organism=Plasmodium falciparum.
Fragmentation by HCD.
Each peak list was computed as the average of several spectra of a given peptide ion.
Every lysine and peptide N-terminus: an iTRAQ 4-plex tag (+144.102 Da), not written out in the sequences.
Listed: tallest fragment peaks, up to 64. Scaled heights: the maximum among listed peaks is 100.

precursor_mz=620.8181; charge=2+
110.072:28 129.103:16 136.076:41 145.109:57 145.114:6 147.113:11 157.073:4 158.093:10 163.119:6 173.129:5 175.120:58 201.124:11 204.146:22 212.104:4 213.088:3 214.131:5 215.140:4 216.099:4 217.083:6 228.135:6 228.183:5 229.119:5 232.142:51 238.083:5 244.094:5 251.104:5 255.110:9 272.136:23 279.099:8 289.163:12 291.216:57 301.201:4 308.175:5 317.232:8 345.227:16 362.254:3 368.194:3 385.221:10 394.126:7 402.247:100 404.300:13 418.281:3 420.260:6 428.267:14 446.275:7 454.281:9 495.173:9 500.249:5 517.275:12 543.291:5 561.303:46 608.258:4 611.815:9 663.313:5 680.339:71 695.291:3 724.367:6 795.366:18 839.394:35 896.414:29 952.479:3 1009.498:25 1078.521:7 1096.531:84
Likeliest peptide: SLTDYDINR
Certainty: 0.99
Lower-ranked matches: -
PTMs: only the fixed ones
Formula: C50[13C]3H85N14[15N]O19
Share of listed intensity explained: 71%
Order not shown by the fragments: none
Identified fragments: immonium Y = 136.08, cleaved tag = 145.11, y1-17 = 158.09, y1 = 175.12, internal DI-28 = 201.12, a1 = 204.15, internal LT = 215.14, internal TD = 217.08, internal IN = 228.14, internal DI = 229.12, b1 = 232.14, internal DY-28 = 251.10, y2-17 = 272.14, internal DY = 279.10, y2 = 289.16, a2 = 317.23, b2 = 345.23, y3-17 = 385.22, internal DYD = 394.13, y3 = 402.25, a3 = 418.28, b3-18 = 428.27, b3 = 446.28, internal TDYD = 495.17, y4-17 = 500.25, y4 = 517.28, b4-18 = 543.29, b4 = 561.30, prec-18^2 = 611.82, y5-17 = 663.31, y5 = 680.34, b5 = 724.37, y6 = 795.37, b6 = 839.39, y7 = 896.41, b7 = 952.48, y8 = 1009.50